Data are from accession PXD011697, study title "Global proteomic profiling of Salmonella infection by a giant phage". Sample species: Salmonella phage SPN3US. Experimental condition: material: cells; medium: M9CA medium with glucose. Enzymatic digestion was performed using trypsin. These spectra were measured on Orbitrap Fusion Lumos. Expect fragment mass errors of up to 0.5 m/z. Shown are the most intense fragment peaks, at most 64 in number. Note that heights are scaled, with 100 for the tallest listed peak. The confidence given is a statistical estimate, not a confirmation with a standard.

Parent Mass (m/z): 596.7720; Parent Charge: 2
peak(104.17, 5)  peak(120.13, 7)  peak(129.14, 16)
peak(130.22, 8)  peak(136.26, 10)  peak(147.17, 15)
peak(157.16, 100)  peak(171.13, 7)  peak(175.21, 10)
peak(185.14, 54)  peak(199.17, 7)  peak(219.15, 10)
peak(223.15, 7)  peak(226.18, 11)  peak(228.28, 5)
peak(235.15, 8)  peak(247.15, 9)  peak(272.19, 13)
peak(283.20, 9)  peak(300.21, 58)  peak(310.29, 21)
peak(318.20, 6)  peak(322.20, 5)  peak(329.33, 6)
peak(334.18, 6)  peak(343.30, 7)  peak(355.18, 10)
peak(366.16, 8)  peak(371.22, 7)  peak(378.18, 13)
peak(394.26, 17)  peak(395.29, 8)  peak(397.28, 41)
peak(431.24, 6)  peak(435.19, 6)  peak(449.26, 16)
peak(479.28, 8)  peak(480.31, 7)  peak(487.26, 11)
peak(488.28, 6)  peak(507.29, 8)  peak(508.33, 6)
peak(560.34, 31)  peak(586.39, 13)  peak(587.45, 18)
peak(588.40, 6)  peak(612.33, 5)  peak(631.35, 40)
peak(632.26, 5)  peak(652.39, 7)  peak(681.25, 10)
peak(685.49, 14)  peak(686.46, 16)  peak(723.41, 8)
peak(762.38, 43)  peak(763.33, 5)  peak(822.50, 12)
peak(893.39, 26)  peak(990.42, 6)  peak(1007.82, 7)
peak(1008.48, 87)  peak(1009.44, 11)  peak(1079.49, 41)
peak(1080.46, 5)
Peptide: LADMMAYSYK, probability 99%
PTMs: none; Calculated monoisotopic mass: 1191.5304 Da; Error: -0.8 ppm
Ions assigned: 157.16 [a2] | 1008.48 [y8] | 300.21 [b3] | 185.14 [b2] | 762.38 [y6] | 397.28 [y3] | 1079.49 [y9] | 631.35 [y5] | 560.34 [y4] | 893.39 [y7] | 310.29 [y2] | 129.14 [y1-H2O] | 147.17 [y1] | 272.19 [a3] | 1009.44 [y8 13C] | 136.26 [imm(Y)] | 283.20 [b3-NH3] | 990.42 [y8-H2O] | 431.24 [b4] | 1080.46 [y9 13C] | 632.26 [y5 13C] | 763.33 [y6 13C] | 104.17 [imm(M)]